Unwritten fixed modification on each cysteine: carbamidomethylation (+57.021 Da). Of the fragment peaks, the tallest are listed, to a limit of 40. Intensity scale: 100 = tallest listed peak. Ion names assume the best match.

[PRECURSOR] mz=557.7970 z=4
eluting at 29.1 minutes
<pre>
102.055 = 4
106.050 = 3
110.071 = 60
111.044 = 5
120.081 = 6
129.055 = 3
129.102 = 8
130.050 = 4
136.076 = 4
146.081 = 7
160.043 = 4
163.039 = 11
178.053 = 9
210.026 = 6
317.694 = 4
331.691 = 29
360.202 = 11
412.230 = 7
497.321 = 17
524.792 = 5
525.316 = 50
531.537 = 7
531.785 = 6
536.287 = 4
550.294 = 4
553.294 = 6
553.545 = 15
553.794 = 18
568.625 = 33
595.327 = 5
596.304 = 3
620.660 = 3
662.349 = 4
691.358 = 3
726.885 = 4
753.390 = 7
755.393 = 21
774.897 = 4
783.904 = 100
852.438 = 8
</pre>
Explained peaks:
ion	m/z
y17++	783.904
immonium H	110.071
b5	525.316
y18+++	568.625
b6++	331.691
y16++	755.393
precursor-NH3++++ iso1	553.794
a5	497.321
precursor-NH3++++	553.545
b7++	360.202
y18++	852.438
b4	412.230
y7	753.390
precursor-H2O++++	553.294
immonium F	120.081
y17-H2O++	774.897
y15++	726.885
y1	106.050
y22+++	691.358
First choice: RAPSIHGGSGGRGVSVSSARFVS
Confidence in the match: 90%
Alternative assignments: none
Modified residues: none; Elemental formula: C93H154N34O30; Theoretical neutral mass: 2227.1570 Da; Mass error: +0.8 ppm; Explained intensity: 78%; Order taken from the database: A2-S4, S9-V16, S17-V22

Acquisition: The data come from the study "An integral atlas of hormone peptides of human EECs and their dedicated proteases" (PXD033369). The sample originates from Homo sapiens. Experimental condition: genotype: CPE knockout. Prep note: protease digestion skipped. The mass spectrometer was Orbitrap Exploris 480.